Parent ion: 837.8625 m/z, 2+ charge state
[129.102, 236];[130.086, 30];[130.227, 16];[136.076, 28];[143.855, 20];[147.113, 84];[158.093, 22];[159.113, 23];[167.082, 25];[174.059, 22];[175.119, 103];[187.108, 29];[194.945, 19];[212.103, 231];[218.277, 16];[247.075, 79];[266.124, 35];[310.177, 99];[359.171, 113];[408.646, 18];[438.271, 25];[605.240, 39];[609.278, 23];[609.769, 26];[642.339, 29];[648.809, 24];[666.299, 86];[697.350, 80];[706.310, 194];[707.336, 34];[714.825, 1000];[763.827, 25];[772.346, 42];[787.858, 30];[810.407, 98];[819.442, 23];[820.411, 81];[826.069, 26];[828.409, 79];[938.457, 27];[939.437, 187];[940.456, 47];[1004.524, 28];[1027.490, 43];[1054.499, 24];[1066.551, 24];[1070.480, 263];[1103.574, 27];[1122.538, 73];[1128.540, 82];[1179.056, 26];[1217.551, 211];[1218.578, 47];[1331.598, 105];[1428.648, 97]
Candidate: MDPNFMENEEKYK (confidence 99%)
Mods: none
Precursor mass error: +2.3 ppm
Share of listed intensity explained: 73%
Bonds covered: 10 of 12
Protein: Pre-mRNA-splicing factor CWC22 homolog (CWC22, Q9HCG8)
Measured neutral mass: 1673.710 Da
Ions assigned: 147.113 -> y(1), 310.177 -> y(2), 438.271 -> y(3), 810.407 -> y(6), 939.437 -> y(7), 1070.480 -> y(8), 1217.551 -> y(9), 609.278 -> y(9) 2+, 1331.598 -> y(10), 666.299 -> y(10) 2+, 1428.648 -> y(11), 714.825 -> y(11) 2+, 772.346 -> y(12) 2+, 247.075 -> b(2), 605.240 -> b(5), 129.102 -> y(1)-H2O, 130.086 -> y(1)-NH3, 706.310 -> y(11)-NH3 2+, 763.827 -> y(12)-NH3 2+, 212.103 -> int. PN, 359.171 -> int. PNF, 136.076 -> imm Y

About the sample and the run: Sample origin: Homo sapiens. Experimental condition: strain: HEK293T; material: cells. Digestion: trypsin. Ion dissociation was performed by HCD.